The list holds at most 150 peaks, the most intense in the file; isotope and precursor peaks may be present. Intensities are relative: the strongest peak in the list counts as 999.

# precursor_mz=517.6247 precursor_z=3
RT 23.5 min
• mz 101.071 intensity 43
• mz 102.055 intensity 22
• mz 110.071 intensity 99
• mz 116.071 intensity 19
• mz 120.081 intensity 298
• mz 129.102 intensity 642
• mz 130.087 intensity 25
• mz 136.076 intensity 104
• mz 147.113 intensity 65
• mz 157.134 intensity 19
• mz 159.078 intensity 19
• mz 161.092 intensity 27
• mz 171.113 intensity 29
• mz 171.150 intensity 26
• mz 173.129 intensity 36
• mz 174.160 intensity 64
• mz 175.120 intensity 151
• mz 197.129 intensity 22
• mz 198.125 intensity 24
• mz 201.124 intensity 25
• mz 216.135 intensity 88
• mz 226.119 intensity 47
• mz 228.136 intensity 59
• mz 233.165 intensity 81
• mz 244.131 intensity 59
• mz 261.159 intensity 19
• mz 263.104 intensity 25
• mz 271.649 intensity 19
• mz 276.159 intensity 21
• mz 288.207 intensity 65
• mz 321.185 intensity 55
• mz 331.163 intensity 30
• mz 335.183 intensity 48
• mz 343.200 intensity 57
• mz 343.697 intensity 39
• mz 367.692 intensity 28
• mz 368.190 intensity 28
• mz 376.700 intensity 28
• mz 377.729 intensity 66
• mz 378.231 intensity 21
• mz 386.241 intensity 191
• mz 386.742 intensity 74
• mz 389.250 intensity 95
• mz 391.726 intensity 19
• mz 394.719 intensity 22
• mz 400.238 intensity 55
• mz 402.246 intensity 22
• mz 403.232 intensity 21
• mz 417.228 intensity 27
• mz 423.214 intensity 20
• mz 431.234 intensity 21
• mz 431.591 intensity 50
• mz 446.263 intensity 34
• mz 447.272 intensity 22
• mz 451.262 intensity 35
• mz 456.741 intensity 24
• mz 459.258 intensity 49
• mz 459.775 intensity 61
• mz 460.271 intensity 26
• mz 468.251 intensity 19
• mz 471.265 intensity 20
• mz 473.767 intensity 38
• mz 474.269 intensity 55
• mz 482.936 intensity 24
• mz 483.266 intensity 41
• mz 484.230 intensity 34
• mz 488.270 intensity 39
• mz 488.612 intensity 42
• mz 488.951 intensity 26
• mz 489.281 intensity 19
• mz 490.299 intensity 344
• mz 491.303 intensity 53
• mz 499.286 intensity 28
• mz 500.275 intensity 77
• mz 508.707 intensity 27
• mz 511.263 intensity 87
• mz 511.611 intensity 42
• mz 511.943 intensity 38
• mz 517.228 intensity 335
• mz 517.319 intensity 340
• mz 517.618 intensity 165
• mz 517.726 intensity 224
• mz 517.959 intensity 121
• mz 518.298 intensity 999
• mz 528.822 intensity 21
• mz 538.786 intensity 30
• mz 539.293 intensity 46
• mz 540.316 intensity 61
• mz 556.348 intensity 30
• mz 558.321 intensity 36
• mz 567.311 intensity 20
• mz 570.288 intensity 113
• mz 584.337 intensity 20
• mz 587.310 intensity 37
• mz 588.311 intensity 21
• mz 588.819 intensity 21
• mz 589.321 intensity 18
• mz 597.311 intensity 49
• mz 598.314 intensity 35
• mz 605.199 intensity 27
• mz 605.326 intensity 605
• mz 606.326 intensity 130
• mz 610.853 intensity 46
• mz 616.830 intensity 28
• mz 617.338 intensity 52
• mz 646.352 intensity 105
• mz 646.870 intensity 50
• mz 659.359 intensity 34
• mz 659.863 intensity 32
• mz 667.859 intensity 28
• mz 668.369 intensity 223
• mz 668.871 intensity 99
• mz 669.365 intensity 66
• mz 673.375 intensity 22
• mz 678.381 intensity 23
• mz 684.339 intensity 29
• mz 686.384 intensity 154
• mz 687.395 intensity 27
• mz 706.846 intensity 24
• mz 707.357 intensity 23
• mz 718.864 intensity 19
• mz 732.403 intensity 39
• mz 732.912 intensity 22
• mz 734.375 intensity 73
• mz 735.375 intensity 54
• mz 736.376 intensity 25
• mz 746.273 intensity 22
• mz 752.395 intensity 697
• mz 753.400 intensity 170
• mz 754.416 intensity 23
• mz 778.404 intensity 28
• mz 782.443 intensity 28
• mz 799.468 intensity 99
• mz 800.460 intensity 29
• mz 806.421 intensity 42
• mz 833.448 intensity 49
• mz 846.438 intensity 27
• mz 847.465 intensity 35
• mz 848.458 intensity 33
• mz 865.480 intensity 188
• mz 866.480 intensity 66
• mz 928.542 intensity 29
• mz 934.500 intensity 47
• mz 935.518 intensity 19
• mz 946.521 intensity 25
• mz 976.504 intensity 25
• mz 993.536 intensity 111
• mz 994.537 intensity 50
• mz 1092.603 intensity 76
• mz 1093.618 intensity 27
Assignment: SKDKVQIFDTTLR 0.99
Chemical formula: C68H115N19O22
Error: +3.8 ppm
Backbone bonds with an ion: 12 of 12
Protein's organism: Cellulophaga lytica
Observed mass: 1549.852 Da
Residues whose order the peaks leave open: none
Peak identities: 101.07 is imm. Q, 120.08 is imm. F, 175.12 is y(1), 198.13 is b(2)-H2O, 216.14 is b(2), 228.14 is VQ internal, 233.17 is IF-CO internal, 244.13 is KD internal, 261.16 is IF internal, 263.10 is FD internal, 288.21 is y(2), 331.16 is b(3), 335.18 is b(6)-NH3++, 343.20 is DKV internal, 343.70 is b(6)++, 367.69 is y(6)-H2O++, 376.70 is y(6)++, 389.25 is y(3), 391.73 is b(7)-NH3++, 400.24 is b(7)++, 459.26 is b(4), 473.77 is b(8)++, 488.27 is y(8)-H2O++, 488.61 is y(12)+++, 488.95 is y(12)+++ 13C, 489.28 is y(12)+++ 13C2, 490.30 is y(4), 491.30 is y(4) 13C, 540.32 is b(5)-H2O, 558.32 is b(5), 587.31 is y(5)-H2O, 588.31 is y(5)-H2O 13C, 605.33 is y(5), 606.33 is y(5) 13C, 610.85 is y(10)++, 659.36 is y(11)-H2O++, 659.86 is y(11)-H2O++ 13C, 668.37 is y(11)++, 668.87 is y(11)++ 13C, 686.38 is b(6), 734.38 is y(6)-H2O, 735.38 is y(6)-H2O 13C, 736.38 is y(6)-H2O 13C2, 752.40 is y(6), 753.40 is y(6) 13C, 782.44 is b(7)-NH3, 799.47 is b(7), 847.47 is y(7)-H2O, 848.46 is y(7)-NH3, 865.48 is y(7), 866.48 is y(7) 13C, 976.50 is y(8)-NH3, 993.54 is y(8), 994.54 is y(8) 13C, 1092.60 is y(9)

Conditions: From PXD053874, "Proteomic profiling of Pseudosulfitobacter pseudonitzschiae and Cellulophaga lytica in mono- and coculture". The study covers Cellulophaga lytica and Pseudosulfitobacter pseudonitzschiae. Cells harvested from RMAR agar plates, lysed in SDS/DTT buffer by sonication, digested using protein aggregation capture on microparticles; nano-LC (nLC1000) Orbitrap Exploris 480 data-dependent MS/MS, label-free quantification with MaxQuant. Experimental condition: material: cells from agar colonies; medium: RMAR agar (1.2% agar). Proteolysis: trypsin. Instrument: Orbitrap Exploris 480, HCD.